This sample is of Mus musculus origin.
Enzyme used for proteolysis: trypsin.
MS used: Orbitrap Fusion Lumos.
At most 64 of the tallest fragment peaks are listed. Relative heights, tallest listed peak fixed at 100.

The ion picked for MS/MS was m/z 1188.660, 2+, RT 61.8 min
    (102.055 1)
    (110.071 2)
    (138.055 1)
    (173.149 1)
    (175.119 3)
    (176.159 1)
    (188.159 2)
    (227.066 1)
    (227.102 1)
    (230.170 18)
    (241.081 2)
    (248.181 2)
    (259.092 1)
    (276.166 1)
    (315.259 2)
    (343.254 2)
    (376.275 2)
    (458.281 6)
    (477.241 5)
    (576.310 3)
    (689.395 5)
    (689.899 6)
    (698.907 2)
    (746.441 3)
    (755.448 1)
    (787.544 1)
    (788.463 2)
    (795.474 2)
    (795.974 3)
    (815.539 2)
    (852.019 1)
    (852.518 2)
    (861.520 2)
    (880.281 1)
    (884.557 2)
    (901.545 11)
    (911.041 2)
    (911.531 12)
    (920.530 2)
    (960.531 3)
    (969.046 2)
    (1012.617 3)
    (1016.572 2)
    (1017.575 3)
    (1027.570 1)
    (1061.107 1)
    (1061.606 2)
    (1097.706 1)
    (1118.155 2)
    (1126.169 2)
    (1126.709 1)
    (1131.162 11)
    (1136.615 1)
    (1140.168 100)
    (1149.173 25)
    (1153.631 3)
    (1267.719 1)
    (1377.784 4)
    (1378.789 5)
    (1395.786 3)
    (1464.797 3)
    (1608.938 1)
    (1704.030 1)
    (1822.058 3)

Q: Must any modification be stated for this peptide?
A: Yes, a TMT 6/10/11-plex tag on the N-terminus, a TMT 6/10/11-plex tag on K3 and phosphorylation on S4.

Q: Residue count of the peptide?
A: 17 residues.

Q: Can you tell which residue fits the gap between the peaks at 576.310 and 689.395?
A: They sit 113.085 apart, and that matches leucine or isoleucine (L/I) (residue mass 113.084).

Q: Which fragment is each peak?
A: 175.119 = y1; 276.166 = y2; 477.241 = y5; 576.310 = y6; 689.395 = y7; 788.463 = y8; 901.545 = y9; 1016.572 = y10; 1153.631 = y11; 343.254 = b1; 458.281 = b2; 815.539 = b3; 884.557 = b4-98; 1012.617 = b5-98; 1377.784 = b8-98; 795.474 = b10-98(2+); 852.019 = b11-98(2+); 315.259 = a1; 787.544 = a3; 110.071 = immonium H; 230.170 = cleaved tag; 795.974 = b10-98(2+) M+1; 852.518 = b11-98(2+) M+1; 1017.575 = y10 M+1; 1378.789 = b8-98 M+1

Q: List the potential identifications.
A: (+229.16)-LDK(+229.16)S(+79.97)QIHDIVLVGGSTR, probability 99%